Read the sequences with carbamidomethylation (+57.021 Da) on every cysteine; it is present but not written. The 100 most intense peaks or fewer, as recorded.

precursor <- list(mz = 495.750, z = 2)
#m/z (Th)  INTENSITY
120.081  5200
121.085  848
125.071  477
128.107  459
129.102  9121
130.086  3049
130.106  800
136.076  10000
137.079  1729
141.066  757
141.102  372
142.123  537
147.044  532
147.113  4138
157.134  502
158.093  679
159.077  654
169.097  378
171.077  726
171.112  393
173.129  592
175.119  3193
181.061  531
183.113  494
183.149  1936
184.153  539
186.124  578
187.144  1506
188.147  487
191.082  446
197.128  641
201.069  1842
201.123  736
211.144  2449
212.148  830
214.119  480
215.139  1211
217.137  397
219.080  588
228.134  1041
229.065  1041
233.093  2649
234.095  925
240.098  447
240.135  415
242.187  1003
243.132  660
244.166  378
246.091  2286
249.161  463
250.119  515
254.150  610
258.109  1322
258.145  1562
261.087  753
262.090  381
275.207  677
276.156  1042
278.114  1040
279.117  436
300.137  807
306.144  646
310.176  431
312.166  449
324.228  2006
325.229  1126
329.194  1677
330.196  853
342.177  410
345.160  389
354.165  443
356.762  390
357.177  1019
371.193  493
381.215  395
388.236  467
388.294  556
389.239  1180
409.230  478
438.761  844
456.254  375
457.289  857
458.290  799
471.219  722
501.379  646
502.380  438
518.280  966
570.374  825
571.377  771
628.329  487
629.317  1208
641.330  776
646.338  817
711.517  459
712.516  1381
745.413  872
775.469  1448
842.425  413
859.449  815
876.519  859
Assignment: MNVQELEK (0.99)
Mods: none | Share of listed intensity explained: 27% | Backbone bonds with an ion: 7 of 7 | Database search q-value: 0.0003 | Taxon: Treponema denticola | Precursor neutral mass: 989.485 Da | Residues whose order the peaks leave open: none
Annotated peaks: 129.102 is y1-H2O; 130.086 is y1-NH3; 130.106 is y1-H2O isotope; 147.113 is y1; 229.065 is b2-NH3; 246.091 is b2; 258.145 is y2-H2O; 276.156 is y2; 345.160 is b3; 389.239 is y3; 518.280 is y4; 628.329 is y5-H2O; 629.317 is y5-NH3; 646.338 is y5; 745.413 is y6; 842.425 is y7-NH3; 859.449 is y7

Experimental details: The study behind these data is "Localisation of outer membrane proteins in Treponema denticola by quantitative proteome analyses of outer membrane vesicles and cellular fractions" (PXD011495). The sample material stems from Treponema denticola ATCC 35405. Recorded for this sample: strain: ATCC 35405. The proteins underwent trypsin digestion. Note that the data were acquired on Q Exactive with HCD fragmentation.